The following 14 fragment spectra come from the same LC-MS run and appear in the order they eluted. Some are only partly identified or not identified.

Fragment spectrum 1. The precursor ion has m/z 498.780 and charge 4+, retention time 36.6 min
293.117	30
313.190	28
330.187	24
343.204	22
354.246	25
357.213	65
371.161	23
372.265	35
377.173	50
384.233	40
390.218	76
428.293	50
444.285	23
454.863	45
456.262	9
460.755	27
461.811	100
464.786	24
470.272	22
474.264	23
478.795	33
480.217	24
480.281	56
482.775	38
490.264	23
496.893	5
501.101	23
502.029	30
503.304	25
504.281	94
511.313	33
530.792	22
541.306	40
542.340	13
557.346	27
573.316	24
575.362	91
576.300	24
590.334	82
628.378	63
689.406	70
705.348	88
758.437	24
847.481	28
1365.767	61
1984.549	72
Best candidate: VKVTFNSALAQKEAKKDD
How sure: 90%
Taxon: Camelus dromedarius
Peaks accounted for: int LAQ = 313.190 | int SALA = 343.204 | y3 = 377.173 | b4 = 428.293 | b5-18 = 557.346 | y10^2+ = 573.316 | b5 = 575.362 | y5 = 576.300 | b6 = 689.406 | y6 = 705.348 | b7-18 = 758.437 | b8 = 847.481

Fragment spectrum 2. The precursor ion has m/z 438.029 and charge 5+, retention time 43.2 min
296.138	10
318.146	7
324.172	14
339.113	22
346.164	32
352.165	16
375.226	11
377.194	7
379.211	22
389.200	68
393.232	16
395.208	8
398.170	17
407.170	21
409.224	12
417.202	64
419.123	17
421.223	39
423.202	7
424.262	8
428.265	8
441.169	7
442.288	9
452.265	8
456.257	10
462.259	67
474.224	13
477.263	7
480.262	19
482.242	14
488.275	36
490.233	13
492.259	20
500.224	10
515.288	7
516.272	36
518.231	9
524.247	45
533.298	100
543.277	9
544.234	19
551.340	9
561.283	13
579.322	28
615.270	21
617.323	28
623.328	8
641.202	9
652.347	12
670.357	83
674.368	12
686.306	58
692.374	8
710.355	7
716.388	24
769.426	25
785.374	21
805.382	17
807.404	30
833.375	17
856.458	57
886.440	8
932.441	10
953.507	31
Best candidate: VTVAAHHPGDFTPSVHASLDK
How sure: 90%
Peaks accounted for: int HAS = 296.138 | int AHH = 346.164 | y3 = 375.226 | int VAAH = 379.211 | int SVHA = 395.208 | int HPGD = 407.170 | int HASL = 409.224 | int AAHH = 417.202 | int PSVH = 421.223 | b5-18 = 424.262 | y4 = 462.259 | y9^2+ = 477.263 | int PSVHA = 492.259 | y5-18 = 515.288 | y5-17 = 516.272 | int PGDFT = 518.231 | y5 = 533.298 | y6-18 = 652.347 | y6 = 670.357 | b7 = 716.388 | y7 = 769.426 | y8 = 856.458 | y9 = 953.507

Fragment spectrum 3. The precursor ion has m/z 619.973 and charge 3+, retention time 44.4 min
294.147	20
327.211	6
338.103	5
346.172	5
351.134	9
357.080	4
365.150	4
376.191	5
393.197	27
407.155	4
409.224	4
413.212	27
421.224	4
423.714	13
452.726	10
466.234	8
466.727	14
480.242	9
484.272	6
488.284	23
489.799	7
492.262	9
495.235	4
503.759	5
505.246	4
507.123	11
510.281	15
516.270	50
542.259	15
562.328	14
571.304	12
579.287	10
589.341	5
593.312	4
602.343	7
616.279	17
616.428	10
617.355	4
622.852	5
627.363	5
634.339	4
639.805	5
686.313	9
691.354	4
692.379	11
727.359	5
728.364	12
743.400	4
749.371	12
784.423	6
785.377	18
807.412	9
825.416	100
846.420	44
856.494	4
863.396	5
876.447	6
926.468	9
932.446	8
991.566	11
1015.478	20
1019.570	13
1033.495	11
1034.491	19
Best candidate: VAAHHPGDFTPSVHASLD
How sure: 90%
Peaks accounted for: int HASL = 409.224 | y8^2+ = 413.212 | int PSVH = 421.224 | b9^2+ = 466.727 | int PSVHA = 492.262 | b5 = 516.270 | y5 = 542.259 | b14^2+ = 727.359 | y7 = 728.364 | b8 = 785.377 | y8-18 = 807.412 | y8 = 825.416 | y9 = 926.468 | b9 = 932.446 | b10-18 = 1015.478 | b10 = 1033.495

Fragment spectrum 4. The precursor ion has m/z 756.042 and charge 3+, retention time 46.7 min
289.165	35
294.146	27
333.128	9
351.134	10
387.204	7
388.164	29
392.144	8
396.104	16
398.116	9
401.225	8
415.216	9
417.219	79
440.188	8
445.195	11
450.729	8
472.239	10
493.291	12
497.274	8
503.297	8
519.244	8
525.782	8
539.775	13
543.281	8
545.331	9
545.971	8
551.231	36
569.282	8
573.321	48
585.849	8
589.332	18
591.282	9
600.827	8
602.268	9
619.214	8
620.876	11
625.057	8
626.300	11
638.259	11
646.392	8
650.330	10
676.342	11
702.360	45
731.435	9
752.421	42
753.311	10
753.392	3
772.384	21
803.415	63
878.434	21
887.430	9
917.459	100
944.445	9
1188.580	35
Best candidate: YSHYKQATVGDVNTERPGML
How sure: 90%
Taxon: Camelus dromedarius
Peaks accounted for: int TER = 387.204 | b3 = 388.164 | y4 = 417.219 | b9^2+ = 539.775 | b4 = 551.231 | y5 = 573.321 | y6 = 702.360 | y7 = 803.415 | b7 = 878.434 | y8 = 917.459 | y11 = 1188.580

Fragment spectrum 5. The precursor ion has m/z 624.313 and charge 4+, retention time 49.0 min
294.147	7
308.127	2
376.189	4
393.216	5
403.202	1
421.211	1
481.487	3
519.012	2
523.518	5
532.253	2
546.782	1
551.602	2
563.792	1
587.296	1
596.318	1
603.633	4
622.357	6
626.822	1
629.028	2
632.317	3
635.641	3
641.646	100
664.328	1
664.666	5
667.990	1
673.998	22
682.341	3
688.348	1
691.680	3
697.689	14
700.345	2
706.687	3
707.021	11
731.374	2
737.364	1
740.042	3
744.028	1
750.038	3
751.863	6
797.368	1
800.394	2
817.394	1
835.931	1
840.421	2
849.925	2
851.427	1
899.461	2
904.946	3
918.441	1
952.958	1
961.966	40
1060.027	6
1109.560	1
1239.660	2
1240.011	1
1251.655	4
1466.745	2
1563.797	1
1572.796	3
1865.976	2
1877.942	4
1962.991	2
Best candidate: IYSHYKQATVGDVNTERPGMLD
How sure: 90%
Taxon: Camelus dromedarius
Peaks accounted for: y5 = 532.253 | b9^2+ = 546.782 | b10^2+ = 596.318 | b12^2+ = 682.341 | y6 = 688.348 | b20^3+ = 750.038 | y7 = 817.394 | y8 = 918.441 | b17 = 1962.991

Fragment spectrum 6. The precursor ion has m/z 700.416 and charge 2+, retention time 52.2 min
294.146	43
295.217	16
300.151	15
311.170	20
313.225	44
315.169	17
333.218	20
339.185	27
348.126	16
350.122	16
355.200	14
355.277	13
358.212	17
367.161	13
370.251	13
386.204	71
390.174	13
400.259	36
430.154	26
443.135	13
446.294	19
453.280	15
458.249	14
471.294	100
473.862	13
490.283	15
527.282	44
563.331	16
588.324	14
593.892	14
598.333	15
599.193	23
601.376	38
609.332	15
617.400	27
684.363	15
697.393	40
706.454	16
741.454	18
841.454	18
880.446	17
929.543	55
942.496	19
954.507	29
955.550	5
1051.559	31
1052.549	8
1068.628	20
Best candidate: IKASAPESGLLSKV
How sure: 99%
Taxon: Camelus dromedarius
Peaks accounted for: b3-18 = 295.217 | b3 = 313.225 | y3 = 333.218 | int KASA = 358.212 | b4 = 400.259 | y4 = 446.294 | b5-18 = 453.280 | b5 = 471.294 | b7 = 697.393 | b9 = 841.454 | y9 = 929.543 | b10 = 954.507

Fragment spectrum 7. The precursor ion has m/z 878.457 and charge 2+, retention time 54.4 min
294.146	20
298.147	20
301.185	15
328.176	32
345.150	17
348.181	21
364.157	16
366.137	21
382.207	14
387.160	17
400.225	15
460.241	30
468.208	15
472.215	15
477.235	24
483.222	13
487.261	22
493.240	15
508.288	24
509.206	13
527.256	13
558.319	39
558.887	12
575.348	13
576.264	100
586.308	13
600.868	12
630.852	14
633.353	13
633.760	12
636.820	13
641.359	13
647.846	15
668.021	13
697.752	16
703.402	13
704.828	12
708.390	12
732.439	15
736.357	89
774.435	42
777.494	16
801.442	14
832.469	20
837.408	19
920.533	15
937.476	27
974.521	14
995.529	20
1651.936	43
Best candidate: YAELRAKSTPSGFTLD
How sure: 90%
Taxon: Camelus dromedarius
Peaks accounted for: y3 = 348.181 | b3 = 364.157 | b4 = 477.235 | b5 = 633.353 | y7 = 736.357 | b7 = 832.469 | y8 = 837.408

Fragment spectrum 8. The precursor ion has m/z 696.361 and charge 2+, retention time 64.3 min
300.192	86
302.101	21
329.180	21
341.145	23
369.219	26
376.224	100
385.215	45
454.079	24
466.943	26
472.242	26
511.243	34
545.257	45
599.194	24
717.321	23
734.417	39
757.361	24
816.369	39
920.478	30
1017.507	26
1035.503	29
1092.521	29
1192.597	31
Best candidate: SIVGDGETKEPFL
How sure: 90%
Taxon: Camelus dromedarius
Peaks accounted for: b3 = 300.192 | int DGE = 302.101 | y3 = 376.224 | b5 = 472.242 | y6 = 734.417 | y8 = 920.478 | y9-18 = 1017.507 | y9 = 1035.503 | y10 = 1092.521

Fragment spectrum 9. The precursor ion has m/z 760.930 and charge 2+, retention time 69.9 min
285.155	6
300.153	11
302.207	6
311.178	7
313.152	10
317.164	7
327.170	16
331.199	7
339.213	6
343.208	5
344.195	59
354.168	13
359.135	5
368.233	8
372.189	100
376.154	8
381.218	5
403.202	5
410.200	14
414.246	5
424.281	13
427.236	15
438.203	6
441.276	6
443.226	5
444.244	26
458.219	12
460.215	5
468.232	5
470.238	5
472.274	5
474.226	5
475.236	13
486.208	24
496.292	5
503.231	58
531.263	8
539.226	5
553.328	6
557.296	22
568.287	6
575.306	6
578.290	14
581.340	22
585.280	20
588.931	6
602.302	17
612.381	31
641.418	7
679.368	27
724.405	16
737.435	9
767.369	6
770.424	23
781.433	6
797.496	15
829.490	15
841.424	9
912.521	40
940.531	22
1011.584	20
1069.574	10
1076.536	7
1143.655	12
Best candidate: GLAPLEGIGRPEQAL
How sure: 90%
Taxon: Camelus dromedarius
Peaks accounted for: y3 = 331.199 | y4-17 = 443.226 | y5 = 557.296 | b6 = 581.340 | y7 = 770.424 | y9 = 940.531 | y10 = 1069.574

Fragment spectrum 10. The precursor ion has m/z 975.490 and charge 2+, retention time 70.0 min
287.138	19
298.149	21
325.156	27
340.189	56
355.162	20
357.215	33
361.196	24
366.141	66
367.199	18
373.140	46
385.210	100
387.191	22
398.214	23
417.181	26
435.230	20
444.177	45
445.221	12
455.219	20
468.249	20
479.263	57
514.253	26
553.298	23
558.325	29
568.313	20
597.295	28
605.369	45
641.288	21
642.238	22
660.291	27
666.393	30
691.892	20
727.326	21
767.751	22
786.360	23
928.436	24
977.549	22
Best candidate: AAELPALDM[Oxidation]GGTSDPYVKV
How sure: 90%
Peaks accounted for: int ELP = 340.189 | a4 = 357.215 | b4-18 = 367.199 | b4 = 385.210 | b6 = 553.298 | y5 = 605.369 | b7 = 666.393 | b9 = 928.436

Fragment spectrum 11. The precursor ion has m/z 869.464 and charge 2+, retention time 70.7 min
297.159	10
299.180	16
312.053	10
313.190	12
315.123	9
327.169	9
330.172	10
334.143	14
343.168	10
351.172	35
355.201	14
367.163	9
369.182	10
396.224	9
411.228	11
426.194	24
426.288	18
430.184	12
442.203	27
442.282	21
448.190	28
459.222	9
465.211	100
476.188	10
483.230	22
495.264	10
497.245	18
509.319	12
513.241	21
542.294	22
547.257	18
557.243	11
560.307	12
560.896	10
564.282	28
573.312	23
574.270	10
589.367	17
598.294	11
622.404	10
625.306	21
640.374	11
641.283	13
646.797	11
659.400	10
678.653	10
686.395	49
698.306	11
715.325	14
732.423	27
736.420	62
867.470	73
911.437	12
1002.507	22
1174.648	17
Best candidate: VVARYFPAGNVVNQGF
How sure: 90%
Taxon: Camelus dromedarius
Peaks accounted for: int NVV = 313.190 | y3-17 = 334.143 | y3 = 351.172 | b4 = 426.288 | y4-17 = 448.190 | y4 = 465.211 | y5-17 = 547.257 | y5 = 564.282 | b6 = 736.420 | y10 = 1002.507 | b11 = 1174.648

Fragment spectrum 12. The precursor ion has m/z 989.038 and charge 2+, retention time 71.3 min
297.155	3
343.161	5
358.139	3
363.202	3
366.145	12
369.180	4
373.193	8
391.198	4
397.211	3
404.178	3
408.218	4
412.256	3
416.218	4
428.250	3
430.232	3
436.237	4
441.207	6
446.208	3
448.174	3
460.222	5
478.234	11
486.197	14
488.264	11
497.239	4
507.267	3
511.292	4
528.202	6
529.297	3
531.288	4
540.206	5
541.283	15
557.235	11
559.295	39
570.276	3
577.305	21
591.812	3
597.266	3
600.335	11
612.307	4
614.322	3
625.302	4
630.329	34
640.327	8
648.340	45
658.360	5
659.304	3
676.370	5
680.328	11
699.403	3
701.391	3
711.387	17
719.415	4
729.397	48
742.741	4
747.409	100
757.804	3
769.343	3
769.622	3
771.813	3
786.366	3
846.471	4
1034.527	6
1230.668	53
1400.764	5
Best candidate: FATASVAVPVSTSKPSSDLL
How sure: 90%
Taxon: Camelus dromedarius
Peaks accounted for: b4-18 = 373.193 | b4 = 391.198 | b5-18 = 460.222 | b5 = 478.234 | b6-18 = 559.295 | b6 = 577.305 | b7-18 = 630.329 | b7 = 648.340 | a8 = 719.415 | b8-18 = 729.397 | b8 = 747.409 | y8 = 846.471 | y10 = 1034.527 | y12 = 1230.668 | y14 = 1400.764

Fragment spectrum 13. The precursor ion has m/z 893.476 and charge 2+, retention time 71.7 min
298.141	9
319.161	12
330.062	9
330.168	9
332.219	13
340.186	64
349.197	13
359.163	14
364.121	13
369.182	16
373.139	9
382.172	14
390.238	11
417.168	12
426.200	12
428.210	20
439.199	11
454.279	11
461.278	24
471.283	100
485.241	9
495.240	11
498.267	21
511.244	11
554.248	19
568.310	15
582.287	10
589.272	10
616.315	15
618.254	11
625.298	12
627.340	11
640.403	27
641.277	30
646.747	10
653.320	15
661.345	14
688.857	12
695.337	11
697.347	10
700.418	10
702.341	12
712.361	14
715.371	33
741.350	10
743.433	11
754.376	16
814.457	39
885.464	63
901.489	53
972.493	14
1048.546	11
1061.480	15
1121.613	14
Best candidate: MALGKDVVSPPETEVTL
How sure: 90%
Taxon: Camelus dromedarius
Peaks accounted for: int TEV = 330.168 | y3 = 332.219 | int PPETE = 554.248 | b6 = 616.315 | int PPETEV = 653.320 | b7 = 715.371 | b8 = 814.457 | y8 = 885.464 | b9 = 901.489 | y9 = 972.493

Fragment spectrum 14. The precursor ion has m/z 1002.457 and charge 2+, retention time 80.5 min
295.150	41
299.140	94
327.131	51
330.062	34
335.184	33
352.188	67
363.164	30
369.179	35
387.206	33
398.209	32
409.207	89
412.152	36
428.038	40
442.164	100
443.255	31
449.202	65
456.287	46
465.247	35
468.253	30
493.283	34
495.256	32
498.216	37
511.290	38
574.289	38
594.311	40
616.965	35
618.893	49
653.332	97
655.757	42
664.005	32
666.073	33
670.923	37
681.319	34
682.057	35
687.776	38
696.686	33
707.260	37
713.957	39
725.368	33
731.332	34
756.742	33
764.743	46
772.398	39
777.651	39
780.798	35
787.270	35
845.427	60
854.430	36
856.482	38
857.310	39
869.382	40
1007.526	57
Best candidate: YYDPSDEPIAEAPFKFD
How sure: 80%
Peaks accounted for: a2 = 299.140 | b2 = 327.131 | int AEAP = 369.179 | y3 = 409.207 | b3 = 442.164 | y5 = 653.332 | y12-17^2+ = 681.319

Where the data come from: Taxonomy: Camelus dromedarius. No protease was used to prepare these peptides. Tandem mass spectra were obtained on impact HD.